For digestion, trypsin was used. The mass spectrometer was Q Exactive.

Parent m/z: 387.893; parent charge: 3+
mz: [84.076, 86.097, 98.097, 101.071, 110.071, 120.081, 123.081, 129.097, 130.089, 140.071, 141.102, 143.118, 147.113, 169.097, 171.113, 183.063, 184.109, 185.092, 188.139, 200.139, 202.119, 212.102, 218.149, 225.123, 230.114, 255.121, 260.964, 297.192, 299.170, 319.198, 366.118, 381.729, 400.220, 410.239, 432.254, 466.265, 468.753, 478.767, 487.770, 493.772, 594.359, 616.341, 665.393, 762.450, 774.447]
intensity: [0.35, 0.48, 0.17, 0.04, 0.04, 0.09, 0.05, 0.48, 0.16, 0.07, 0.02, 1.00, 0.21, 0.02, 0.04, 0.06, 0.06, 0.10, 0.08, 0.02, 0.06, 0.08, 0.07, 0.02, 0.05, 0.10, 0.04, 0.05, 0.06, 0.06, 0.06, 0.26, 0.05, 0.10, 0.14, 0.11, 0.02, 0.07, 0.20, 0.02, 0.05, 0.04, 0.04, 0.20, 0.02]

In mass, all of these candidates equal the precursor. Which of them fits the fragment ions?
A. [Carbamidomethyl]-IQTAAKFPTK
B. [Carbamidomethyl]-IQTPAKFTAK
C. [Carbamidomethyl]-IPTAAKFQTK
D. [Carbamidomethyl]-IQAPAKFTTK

B, i.e. [Carbamidomethyl]-IQTPAKFTAK. b and y ions matched to peaks: 7 for A, 12 for B, 2 for C and 4 for D.

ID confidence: 0.90
Ion assignments:
| m/z | ion |
|---|---|
| 147.113 | y1 |
| 218.149 | y2 |
| 319.198 | y3 |
| 466.265 | y4 |
| 594.359 | y5 |
| 665.393 | y6 |
| 762.450 | y7 |
| 381.729 | y7++ |
| 432.254 | y8++ |
| 171.113 | b1 |
| 299.170 | b2 |
| 400.220 | b3 |
| 130.089 | y1-NH3 |
| 200.139 | y2-H2O |
| 225.123 | y4-NH3++ |
| 487.770 | y9-NH3++ |
| 143.118 | a1 |
| 141.102 | internal-PA-CO |
| 169.097 | internal-PA |
| 202.119 | internal-QT-CO |
| 212.102 | internal-QT-H2O |
| 230.114 | internal-QT |
| 297.192 | internal-PAK |
| 616.341 | internal-PAKFTA |
| 86.097 | immonium L/I |
| 101.071 | immonium Q |
| 120.081 | immonium F |